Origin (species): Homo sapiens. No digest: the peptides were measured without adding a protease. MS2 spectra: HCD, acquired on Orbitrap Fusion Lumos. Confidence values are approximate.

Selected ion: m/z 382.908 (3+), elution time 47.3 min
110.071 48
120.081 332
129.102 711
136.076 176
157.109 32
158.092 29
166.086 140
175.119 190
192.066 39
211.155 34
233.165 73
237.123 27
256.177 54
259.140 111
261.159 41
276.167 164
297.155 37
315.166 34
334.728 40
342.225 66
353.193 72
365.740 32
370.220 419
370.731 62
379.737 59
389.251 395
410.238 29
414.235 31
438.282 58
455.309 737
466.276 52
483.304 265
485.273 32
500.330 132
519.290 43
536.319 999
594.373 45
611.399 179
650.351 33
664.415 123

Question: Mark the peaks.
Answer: 120.08 [b2-NH3^2] | 157.11 [y1-H2O] | 158.09 [y1-NH3] | 175.12 [y1] | 233.17 [int FL-CO] | 256.18 [b2] | 259.14 [y2-NH3] | 261.16 [int FL] | 276.17 [y2] | 342.23 [a3] | 353.19 [b3-NH3] | 370.22 [b3] | 370.73 [b6-H2O^2] | 379.74 [b6^2] | 389.25 [y3] | 455.31 [a4] | 466.28 [b4-NH3] | 483.30 [b4] | 519.29 [y4-NH3] | 536.32 [y4] | 594.37 [b5-NH3] | 611.40 [b5] | 664.42 [y5]

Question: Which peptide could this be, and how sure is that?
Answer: RVNLKFLTR (firm)

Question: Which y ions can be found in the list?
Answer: y1, y2, y3, y4 and y5.

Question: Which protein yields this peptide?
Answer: Active regulator of SIRT1 (RPS19BP1, Q86WX3), residues 73 to 81.

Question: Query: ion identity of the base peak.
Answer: Peak m/z 536.319 -> y4: the last 4 residues (FLTR), charge 1+.

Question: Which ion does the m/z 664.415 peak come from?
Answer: At m/z 664.415 the ion is y5, which denotes the last 5 residues (KFLTR), charge 1+.